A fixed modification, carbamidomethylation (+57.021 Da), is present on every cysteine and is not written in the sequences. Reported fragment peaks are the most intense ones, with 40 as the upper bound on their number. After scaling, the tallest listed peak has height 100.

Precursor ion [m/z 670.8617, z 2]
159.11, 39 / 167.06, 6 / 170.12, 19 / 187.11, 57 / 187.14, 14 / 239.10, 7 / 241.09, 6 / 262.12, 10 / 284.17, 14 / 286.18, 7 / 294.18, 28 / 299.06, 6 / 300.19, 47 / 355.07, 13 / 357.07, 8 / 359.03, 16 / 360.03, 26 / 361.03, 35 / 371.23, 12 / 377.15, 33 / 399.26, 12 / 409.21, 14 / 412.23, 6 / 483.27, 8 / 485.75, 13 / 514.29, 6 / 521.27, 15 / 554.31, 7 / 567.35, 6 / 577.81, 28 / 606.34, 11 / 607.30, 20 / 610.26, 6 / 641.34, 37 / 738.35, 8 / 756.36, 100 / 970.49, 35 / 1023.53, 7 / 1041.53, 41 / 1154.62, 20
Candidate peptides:
* SVLAK[hydroxyisobutyryl]DSAAQHK (90%)
PTMs: hydroxyisobutyrylation on K5
Intensity explained: 65%
Backbone bonds with an ion: 9 of 11
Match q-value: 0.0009
Measured neutral mass: 1339.709 Da
Explained peaks: {"a2": 159.11, "b2": 187.11, "y2": 284.17, "int(AK[hydroxyisobutyryl])": 286.18, "b3": 300.19, "b4": 371.23, "int(LAK[hydroxyisobutyryl])": 399.26, "y3": 412.23, "y4": 483.27, "y8^2+": 485.75, "int(LAK[hydroxyisobutyryl]D)": 514.29, "y9^2+": 521.27, "y5": 554.31, "b5-18": 567.35, "y10^2+": 577.81, "y6": 641.34, "y7-18": 738.35, "y7": 756.36, "y8": 970.49, "y9-18": 1023.53, "y9": 1041.53, "y10": 1154.62}

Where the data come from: Experimental condition: organism: Botrytis cinerea; strain: B05.10; material: mycelium; genotype: wild type; medium: YEPD; extract: anti-lactyllysine enriched tryptic peptides. enzyme=trypsin. The spectra come from Q Exactive HF, and fragmentation was by HCD.